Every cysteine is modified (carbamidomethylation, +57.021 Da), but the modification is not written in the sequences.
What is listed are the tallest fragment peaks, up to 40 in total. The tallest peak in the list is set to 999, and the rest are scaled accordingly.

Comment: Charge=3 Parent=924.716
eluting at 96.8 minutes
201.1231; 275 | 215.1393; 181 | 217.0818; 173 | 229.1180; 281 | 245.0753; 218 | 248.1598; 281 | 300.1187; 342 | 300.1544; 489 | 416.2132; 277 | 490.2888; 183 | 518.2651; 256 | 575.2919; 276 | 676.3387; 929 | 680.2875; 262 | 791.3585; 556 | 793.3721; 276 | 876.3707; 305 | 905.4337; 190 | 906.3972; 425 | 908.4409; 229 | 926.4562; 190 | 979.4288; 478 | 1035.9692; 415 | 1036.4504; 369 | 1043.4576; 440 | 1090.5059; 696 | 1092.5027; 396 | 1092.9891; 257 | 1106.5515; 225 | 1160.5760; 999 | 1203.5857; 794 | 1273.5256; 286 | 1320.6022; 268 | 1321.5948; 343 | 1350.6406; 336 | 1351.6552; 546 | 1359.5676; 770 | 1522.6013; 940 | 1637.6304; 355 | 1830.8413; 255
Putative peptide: ALDEPSDM(ox)FIDYSGGDHDDTGNTQR 90%
Modifications: oxidation on M8; Molecular formula: C113H166N32O48S; Calculated mass: 2771.1253 Da; Intensity explained: 38%; Bonds covered: 10 of 24; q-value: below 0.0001
Assigned peaks: 518.2651 [y4], 575.2919 [y5], 676.3387 [y6], 791.3585 [y7], 906.3972 [y8], 1043.4576 [y9], 1359.5676 [y13], 680.2875 [y13(2+)], 1522.6013 [y14], 1637.6304 [y15], 300.1544 [b3], 300.1187 [internal PSD]

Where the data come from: Source organism: Schistosoma mansoni. Sample conditions: material: male posterior third (back end); time: adult, 45 days after mouse infection; sex: male. Proteolysis: trypsin.